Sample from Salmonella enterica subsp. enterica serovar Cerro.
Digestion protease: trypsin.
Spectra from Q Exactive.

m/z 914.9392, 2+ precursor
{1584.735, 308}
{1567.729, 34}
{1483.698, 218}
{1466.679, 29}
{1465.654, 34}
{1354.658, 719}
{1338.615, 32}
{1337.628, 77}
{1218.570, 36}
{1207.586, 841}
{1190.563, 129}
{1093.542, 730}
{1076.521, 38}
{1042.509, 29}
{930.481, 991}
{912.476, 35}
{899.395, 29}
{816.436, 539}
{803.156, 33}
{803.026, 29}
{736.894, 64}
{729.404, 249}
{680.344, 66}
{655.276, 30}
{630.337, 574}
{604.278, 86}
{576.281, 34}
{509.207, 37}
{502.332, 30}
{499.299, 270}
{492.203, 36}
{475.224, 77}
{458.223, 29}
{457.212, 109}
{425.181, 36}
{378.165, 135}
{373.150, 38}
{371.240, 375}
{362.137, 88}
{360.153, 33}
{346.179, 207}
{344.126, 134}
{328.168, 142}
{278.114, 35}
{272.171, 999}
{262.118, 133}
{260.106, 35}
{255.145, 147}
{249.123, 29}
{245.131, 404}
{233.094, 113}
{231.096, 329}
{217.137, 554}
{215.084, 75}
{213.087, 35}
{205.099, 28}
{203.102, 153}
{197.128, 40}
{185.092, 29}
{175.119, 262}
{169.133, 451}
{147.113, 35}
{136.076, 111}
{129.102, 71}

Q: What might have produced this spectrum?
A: LMTEFNYNSVMQVPR (0.99)

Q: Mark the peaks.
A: imm(Y) at 136.076, int VP-CO at 169.133, y1 at 175.119, int VP at 197.128, int TE-CO at 203.102, int MT-CO at 205.099, int TE-H2O at 213.087, int MT-H2O at 215.084, a2 at 217.137, int TE at 231.096, int MT at 233.094, b2 at 245.131, y2-NH3 at 255.145, int MQ at 260.106, int FN at 262.118, y2 at 272.171, int NY at 278.114, b3-H2O at 328.168, int MTE-H2O at 344.126, b3 at 346.179, int TEF-H2O at 360.153, int MTE at 362.137, y3 at 371.240, int TEF at 378.165, int FNY at 425.181, b4-H2O at 457.212, b4 at 475.224, y4 at 499.299, int MTEF at 509.207, b5-H2O at 604.278, y5 at 630.337, y6 at 729.404, y7 at 816.436, b7 at 899.395, y8-H2O at 912.476, y8 at 930.481, y9-NH3 at 1076.521, y9 at 1093.542, y10-NH3 at 1190.563, y10 at 1207.586, y11-NH3 at 1337.628, y11 at 1354.658, y12-NH3 at 1466.679, y12 at 1483.698, y13-NH3 at 1567.729, y13 at 1584.735

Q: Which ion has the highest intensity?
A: The signal at m/z 272.171 is annotated y2: the last 2 residues (PR), charge 1+.

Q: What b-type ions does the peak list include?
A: b2, b3, b4 and b7.